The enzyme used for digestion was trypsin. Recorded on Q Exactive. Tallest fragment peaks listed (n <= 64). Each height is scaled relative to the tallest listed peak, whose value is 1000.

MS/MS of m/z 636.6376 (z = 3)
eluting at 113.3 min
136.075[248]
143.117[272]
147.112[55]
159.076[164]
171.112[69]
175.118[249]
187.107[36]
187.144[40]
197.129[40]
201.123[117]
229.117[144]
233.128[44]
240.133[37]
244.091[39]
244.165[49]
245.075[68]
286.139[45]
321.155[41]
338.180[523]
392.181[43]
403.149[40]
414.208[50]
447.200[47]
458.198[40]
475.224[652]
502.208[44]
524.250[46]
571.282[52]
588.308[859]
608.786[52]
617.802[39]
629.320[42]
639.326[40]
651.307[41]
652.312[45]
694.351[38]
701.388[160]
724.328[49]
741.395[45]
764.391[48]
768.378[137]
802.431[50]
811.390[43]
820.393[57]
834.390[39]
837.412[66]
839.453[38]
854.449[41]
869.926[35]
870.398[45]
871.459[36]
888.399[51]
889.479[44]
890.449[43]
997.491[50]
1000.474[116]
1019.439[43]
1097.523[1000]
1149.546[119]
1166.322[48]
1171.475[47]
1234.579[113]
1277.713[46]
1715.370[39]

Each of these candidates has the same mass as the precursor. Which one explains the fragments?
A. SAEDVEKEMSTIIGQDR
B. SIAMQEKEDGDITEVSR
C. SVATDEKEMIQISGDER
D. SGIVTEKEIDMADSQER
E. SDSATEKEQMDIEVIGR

The answer is A. Matched b and y ions: 13 for A, 2 for B, 2 for C, 1 for D and 1 for E.

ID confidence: 99%
Peaks accounted for:
175.118  y(1)
475.224  y(4)
588.308  y(5)
701.388  y(6)
802.431  y(7)
889.479  y(8)
1149.546  y(10)
639.326  y(11)++
159.076  b(2)
403.149  b(4)
502.208  b(5)
888.399  b(8)
1019.439  b(9)
458.198  y(4)-NH3
571.282  y(5)-NH3
286.139  y(5)-NH3++
871.459  y(8)-H2O
870.398  b(8)-H2O